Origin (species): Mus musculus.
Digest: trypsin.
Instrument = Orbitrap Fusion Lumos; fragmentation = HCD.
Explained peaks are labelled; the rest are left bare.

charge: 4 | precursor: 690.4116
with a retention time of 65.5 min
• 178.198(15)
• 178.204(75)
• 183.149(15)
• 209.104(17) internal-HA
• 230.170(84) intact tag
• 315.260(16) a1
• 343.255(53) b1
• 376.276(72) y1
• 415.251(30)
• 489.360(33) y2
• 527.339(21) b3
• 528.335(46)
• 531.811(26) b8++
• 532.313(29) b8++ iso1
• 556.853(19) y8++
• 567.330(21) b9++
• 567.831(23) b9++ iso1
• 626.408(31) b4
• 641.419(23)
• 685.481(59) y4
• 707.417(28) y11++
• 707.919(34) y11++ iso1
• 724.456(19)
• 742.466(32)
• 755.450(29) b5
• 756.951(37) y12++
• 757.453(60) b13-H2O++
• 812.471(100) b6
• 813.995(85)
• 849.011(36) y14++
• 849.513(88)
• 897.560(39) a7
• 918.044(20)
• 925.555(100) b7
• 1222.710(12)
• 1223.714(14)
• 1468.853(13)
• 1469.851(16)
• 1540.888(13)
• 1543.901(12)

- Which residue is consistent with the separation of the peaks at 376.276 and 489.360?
  That is a gap of 113.084, so it matches leucine or isoleucine (L/I) (residue mass 113.084).

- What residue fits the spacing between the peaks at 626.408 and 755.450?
  Here the gap is 129.042, a match for glutamate (E) with its residue mass of 129.043.

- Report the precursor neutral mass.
  With 1.00728 as the proton mass, (m/z − 1.00728) × 4 = 2757.617 Da.

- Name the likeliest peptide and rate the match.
  (tmt)-LPSVEGLHAIVVSDRDGVPVIK(tmt)
Confidence in the match: 99%

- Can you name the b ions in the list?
  b1, b3, b4, b5, b6, b7, b8 and b9.

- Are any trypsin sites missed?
  Yes, 1; the enzyme did not cut after R15.